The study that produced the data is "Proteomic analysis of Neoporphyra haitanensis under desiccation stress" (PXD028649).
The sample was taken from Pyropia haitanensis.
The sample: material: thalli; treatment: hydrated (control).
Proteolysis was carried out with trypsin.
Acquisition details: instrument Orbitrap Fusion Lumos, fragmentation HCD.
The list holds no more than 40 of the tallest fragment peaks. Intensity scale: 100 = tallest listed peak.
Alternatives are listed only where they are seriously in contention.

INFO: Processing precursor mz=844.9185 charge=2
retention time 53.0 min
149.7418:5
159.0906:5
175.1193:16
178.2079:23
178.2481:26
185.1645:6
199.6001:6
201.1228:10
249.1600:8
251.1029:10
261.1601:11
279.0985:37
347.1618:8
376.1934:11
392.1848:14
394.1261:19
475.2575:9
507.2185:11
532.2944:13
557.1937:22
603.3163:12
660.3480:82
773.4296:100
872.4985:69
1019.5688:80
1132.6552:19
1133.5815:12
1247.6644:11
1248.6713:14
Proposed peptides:
1) YDYDLFVIGAGSGGVR (prob. 99%)
Precursor error: +1.1 ppm | Matched intensity: 78% | Cleavages seen: 10 of 15 | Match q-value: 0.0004 | Residues whose order the peaks leave open: Y1-D2, A10-G11, S12-V15
Annotated peaks: [(773.43, "y9"), (660.35, "y8"), (1019.57, "y11"), (872.50, "y10"), (279.10, "b2"), (557.19, "b4"), (1132.66, "y12"), (394.13, "internal-DYD"), (175.12, "y1"), (392.18, "internal-YDL"), (1248.67, "y13 iso1"), (603.32, "y7"), (261.16, "internal-LF"), (1247.66, "y13"), (251.10, "a2"), (475.26, "y5")]